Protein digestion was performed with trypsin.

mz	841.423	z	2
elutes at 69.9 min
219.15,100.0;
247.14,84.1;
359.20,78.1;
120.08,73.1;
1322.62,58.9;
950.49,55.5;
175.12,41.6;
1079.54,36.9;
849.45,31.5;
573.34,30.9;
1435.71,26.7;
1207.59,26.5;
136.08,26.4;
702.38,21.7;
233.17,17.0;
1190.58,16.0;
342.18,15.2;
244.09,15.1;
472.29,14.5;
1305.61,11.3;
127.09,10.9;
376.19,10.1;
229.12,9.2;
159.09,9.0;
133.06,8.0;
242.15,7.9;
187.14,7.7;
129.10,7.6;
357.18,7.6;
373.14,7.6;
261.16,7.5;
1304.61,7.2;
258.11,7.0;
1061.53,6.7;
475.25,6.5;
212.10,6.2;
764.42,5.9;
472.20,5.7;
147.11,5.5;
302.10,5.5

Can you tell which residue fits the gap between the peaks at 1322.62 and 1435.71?
Gap of 113.09 observed, consistent with residue mass 113.08 for leucine or isoleucine (L/I).

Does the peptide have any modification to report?
Modifications to report: none.

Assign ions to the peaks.
175.12 y1 +R; 359.20 y3 +PS; 472.29 y4 +L; 573.34 y5 +T; 702.38 y6 +E; 849.45 y7 +F; 950.49 y8 +T; 1079.54 y9 +E; 1207.59 y10 +Q; 1322.62 y11 +D; 1435.71 y12 +I; 247.14 b2 +VF; 475.25 b4 +ID; 342.18 y3-NH3; 1061.53 y9-H2O; 1190.58 y10-NH3; 1304.61 y11-H2O; 1305.61 y11-NH3; 219.15 a2; 229.12 int. ID; 233.17 int. FI-CO; 244.09 int. DQ; 258.11 int. QE; 261.16 int. FI; 357.18 int. IDQ; 373.14 int. DQE; 376.19 int. FID; 120.08 Imm-F

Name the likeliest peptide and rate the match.
VFIDQETFETLPSR
P(correct): 99%

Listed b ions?
b2 and b4.

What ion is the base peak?
For m/z 219.15, the assignment is a2: the first 2 residues (VF), charge 1+, minus CO.

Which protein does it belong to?
SPRY domain-containing protein (PTSG_11732, F2U0D2, Salpingoeca rosetta), residues 284 to 297.

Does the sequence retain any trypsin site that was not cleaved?
None present.